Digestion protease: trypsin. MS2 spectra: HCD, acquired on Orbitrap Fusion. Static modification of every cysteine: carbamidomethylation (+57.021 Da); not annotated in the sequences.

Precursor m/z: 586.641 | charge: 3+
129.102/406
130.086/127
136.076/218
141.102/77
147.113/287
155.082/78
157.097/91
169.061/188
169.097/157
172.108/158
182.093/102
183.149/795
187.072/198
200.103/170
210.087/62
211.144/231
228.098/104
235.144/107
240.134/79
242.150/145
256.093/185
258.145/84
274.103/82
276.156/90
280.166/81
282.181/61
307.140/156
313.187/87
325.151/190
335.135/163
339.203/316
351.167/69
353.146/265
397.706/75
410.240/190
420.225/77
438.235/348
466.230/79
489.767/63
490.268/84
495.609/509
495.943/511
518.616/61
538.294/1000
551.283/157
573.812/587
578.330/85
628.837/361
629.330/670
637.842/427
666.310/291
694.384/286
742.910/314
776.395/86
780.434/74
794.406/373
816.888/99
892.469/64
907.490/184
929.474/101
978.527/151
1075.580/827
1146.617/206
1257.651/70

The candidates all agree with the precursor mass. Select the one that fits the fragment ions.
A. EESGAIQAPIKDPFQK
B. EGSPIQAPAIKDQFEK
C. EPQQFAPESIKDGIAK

B, that is, EGSPIQAPAIKDQFEK.

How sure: 0.99
Annotated peaks:
- y1-H2O, 129.102
- y1-NH3, 130.086
- internal AP-CO, 141.102
- y1, 147.113
- b2-H2O, 169.061
- internal AP, 169.097
- internal QA-CO, 172.108
- internal PI-CO, 183.149
- b2, 187.072
- internal QA, 200.103
- internal PI, 211.144
- internal APA, 240.134
- internal IQ, 242.150
- b3-H2O, 256.093
- y2-H2O, 258.145
- b3, 274.103
- y2, 276.156
- internal PAI, 282.181
- internal IQA, 313.187
- internal PIQ, 339.203
- b4-H2O, 353.146
- y6^2, 397.706
- internal PIQA, 410.240
- b5-H2O, 466.230
- y8^2, 489.767
- y13^3, 495.609
- y13^3 13C, 495.943
- y9^2, 538.294
- y4, 551.283
- y10^2, 573.812
- internal PIQAPA, 578.330
- y11-H2O^2, 628.837
- y11-NH3^2, 629.330
- y11^2, 637.842
- y5, 666.310
- y12^2, 694.384
- y13^2, 742.910
- y6-H2O, 776.395
- y6, 794.406
- y7, 907.490
- y8, 978.527
- y9, 1075.580
- y10, 1146.617
- y11-NH3, 1257.651